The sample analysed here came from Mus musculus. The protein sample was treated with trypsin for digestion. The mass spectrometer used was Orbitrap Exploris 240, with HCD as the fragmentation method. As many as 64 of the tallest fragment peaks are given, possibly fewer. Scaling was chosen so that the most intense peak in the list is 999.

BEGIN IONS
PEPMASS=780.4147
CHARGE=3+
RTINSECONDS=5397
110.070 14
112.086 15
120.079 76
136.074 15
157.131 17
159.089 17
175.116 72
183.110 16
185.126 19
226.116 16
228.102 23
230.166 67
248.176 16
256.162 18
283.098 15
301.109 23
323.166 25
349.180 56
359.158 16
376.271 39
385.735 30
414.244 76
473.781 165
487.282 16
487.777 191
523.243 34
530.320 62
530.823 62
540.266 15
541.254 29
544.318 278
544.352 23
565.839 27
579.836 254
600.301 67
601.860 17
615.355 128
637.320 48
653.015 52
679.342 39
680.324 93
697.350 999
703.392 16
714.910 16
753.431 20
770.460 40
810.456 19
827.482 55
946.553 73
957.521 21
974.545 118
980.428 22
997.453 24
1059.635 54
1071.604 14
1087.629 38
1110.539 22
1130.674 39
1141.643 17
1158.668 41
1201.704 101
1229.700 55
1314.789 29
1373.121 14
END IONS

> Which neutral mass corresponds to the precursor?
M = (m/z − 1.00728) × 3 = 2338.222 Da.

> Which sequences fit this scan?
#1 [TMT6plex]-RAALEGFLAALQGDPPQAER, probability 99%

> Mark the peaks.
y1 +R at 175.116 | y5 at 600.301 | y6 +P at 697.350 | y6^2 at 349.180 | y9 +QGD at 997.453 | y10 +L at 1110.539 | b5 at 770.460 | b5^2 at 385.735 | b6 +G at 827.482 | b6^2 at 414.244 | b7 +F at 974.545 | b7^2 at 487.777 | b8 +L at 1087.629 | b8^2 at 544.318 | b9 +A at 1158.668 | b9^2 at 579.836 | b10 +A at 1229.700 | b10^2 at 615.355 | y6-H2O at 679.342 | y6-NH3 at 680.324 | y9-NH3 at 980.428 | b3-NH3^2 at 256.162 | b5-NH3 at 753.431 | b6-NH3 at 810.456 | b7-NH3 at 957.521 | b9-NH3 at 1141.643 | a7 at 946.553 | a8 at 1059.635 | a9 at 1130.674 | a10 at 1201.704 | internal-AL-CO at 157.131 | internal-AL at 185.126 | internal-PQ at 226.116 | internal-QGD at 301.109 | internal-PPQ at 323.166 | internal-PPQAE at 523.243 | Imm-R-NH3 at 112.086 | Imm-F at 120.079 | intact tag at 230.166

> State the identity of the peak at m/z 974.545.
The peak at m/z 974.545 belongs to b7, i.e. the first 7 residues (RAALEGF), charge 1+.

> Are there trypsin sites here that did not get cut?
Missed cleavage count: 1; located after R1.

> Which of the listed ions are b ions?
b5, b6, b7, b8, b9 and b10.

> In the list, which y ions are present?
y1, y5, y6, y9 and y10.